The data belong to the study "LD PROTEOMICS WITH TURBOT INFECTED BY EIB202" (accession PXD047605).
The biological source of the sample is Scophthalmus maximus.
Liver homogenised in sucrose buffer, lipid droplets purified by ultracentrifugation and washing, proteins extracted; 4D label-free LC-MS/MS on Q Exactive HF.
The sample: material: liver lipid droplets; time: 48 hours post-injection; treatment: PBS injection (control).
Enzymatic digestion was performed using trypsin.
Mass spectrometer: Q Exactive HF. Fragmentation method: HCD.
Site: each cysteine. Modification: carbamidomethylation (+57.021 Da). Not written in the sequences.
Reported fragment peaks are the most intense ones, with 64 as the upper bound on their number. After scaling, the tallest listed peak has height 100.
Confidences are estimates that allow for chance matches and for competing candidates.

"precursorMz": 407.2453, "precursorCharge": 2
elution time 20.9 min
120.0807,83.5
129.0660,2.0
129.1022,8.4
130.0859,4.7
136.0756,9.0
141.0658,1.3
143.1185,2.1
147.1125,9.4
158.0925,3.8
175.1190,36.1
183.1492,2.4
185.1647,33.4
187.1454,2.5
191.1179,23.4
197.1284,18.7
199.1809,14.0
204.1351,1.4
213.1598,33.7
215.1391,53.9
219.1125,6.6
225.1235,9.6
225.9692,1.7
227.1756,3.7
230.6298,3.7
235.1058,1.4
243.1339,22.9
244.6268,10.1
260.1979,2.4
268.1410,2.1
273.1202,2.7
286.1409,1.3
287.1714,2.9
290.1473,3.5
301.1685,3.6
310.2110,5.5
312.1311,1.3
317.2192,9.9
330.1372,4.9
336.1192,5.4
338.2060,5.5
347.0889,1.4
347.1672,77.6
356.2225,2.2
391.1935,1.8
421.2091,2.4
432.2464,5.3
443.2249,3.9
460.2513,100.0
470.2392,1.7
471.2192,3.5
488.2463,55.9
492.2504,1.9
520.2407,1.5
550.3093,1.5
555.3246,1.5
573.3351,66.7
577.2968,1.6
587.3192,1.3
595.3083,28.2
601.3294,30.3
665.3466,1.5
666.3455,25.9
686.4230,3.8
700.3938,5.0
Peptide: LVIPTDR
P(correct): 99%
Formula: C36H64N10O11
Monoisotopic mass: 812.4756 Da
Precursor mass error: +0.5 ppm
Neutral mass: 812.476 Da
Residues the ladder does not order: none
Assigned peaks:
158.0925 → y1-NH3
175.1190 → y1
185.1647 → a2
213.1598 → b2
244.6268 → y4²⁺
273.1202 → y2-NH3
290.1473 → y2
301.1685 → y5²⁺
310.2110 → internal VIP
391.1935 → y3
470.2392 → y4-H2O
471.2192 → y4-NH3
488.2463 → y4
601.3294 → y5
700.3938 → y6
Probably co-isolated: FAYDGLK/2 at m/z 407.21, with y1 147.1125, b2 219.1125, y2 260.1979, y3 317.2192, y4 432.2464, y5 595.3083, y6 666.3455